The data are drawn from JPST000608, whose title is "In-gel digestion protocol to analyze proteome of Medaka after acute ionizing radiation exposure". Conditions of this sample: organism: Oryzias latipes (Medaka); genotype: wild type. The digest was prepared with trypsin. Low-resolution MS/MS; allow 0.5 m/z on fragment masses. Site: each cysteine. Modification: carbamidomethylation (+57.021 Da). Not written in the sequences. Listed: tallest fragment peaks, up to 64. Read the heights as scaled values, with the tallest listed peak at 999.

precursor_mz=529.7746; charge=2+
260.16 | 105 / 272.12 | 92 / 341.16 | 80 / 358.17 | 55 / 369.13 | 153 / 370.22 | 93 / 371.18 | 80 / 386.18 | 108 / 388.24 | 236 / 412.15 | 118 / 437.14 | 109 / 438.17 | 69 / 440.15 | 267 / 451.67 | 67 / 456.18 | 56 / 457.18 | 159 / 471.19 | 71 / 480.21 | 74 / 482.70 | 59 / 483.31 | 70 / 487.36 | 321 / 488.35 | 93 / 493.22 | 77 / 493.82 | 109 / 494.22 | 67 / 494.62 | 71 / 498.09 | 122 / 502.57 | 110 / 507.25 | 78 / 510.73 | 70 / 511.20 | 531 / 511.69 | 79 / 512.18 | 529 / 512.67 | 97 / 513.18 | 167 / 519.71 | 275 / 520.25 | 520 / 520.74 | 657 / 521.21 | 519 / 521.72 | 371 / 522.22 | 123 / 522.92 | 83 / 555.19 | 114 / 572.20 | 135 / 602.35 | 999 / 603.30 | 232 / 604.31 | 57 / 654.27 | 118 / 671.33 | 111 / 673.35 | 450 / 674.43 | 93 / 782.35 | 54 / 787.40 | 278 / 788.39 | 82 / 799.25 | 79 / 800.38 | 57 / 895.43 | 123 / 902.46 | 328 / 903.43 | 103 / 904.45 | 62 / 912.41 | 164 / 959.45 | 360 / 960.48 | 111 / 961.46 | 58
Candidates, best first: {"VGDNADVQIK": "secure, 99%"}
Chemical formula: C44H75N13O17
Theoretical neutral mass: 1057.5404 Da
Backbone bonds with an ion: 9 of 9
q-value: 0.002
Peak assignments:
260.16 y2
388.24 y3
487.36 y4
602.35 y5
673.35 y6
787.40 y7
902.46 y8
451.67 y8²⁺
959.45 y9
480.21 y9²⁺
272.12 b3
386.18 b4
457.18 b5
572.20 b6
671.33 b7
799.25 b8
912.41 b9
471.19 y9-H2O²⁺
369.13 b4-NH3
440.15 b5-NH3
555.19 b6-NH3
654.27 b7-NH3
782.35 b8-NH3
895.43 b9-NH3
358.17 a4
520.74 prec-H2O²⁺
488.35 y4 M+1
603.30 y5 M+1
674.43 y6 M+1
788.39 y7 M+1
903.43 y8 M+1
960.48 y9 M+1